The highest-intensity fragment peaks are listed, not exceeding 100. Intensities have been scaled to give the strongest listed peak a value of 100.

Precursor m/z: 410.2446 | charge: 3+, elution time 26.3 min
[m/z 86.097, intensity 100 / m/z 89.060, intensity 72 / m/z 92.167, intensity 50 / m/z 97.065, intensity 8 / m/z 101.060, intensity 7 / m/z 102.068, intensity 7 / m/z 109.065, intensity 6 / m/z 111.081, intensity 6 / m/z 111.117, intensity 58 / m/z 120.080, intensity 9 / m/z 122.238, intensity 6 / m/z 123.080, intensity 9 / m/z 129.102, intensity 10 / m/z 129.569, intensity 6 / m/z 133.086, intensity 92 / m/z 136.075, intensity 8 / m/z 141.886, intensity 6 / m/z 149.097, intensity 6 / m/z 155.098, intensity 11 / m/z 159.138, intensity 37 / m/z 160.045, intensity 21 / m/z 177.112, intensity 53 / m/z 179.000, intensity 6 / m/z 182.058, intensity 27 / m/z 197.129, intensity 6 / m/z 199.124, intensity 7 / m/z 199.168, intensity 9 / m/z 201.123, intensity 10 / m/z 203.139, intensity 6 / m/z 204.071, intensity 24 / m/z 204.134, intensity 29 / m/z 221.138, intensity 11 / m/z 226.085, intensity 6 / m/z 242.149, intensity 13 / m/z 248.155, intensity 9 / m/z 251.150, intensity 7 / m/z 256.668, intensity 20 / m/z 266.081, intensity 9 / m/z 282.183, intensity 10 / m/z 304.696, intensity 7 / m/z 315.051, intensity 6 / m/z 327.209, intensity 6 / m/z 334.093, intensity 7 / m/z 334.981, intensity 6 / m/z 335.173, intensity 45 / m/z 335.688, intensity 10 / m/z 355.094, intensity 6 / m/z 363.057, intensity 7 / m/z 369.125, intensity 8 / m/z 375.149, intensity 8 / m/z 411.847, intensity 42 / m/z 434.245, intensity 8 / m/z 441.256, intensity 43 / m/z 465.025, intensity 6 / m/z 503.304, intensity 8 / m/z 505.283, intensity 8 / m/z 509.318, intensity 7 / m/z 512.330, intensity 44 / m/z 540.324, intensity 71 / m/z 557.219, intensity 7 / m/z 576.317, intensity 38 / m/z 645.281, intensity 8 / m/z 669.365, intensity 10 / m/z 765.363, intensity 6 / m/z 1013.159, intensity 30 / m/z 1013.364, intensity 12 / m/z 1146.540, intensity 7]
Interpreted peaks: 86.097: immonium L/I, 540.324: b5, 335.173: y3, 512.330: a5, 441.256: b4, 576.317: y6, 204.134: y2, 242.149: AAV internal, 129.102: y1-H2O, 505.283: y5, 434.245: y4, 327.209: b3
Candidate: GRLNVLAAVMGK
P(correct): 99%
PTMs: none; Formula: C53H97N17O14S; Bonds covered: 8 of 11; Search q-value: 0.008; Protein match: 2-oxoglutarate dehydrogenase E1 component (sucA, A0A0H3C4B5); Taxon: Caulobacter vibrioides; Precursor neutral mass: 1227.712 Da; Residues the ladder does not order: G1-L3, G11-K12

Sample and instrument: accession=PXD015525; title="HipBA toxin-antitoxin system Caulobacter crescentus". The sample material stems from Caulobacter vibrioides NA1000. Recorded for this sample: strain: NA1000; material: cells; genotype: wild type; time: exponential phase; medium: PYE; extract: SCX fraction, IMAC phosphopeptide enrichment. Digestion protease: trypsin. The measurements used Q Exactive as the mass spectrometer and HCD for fragmentation.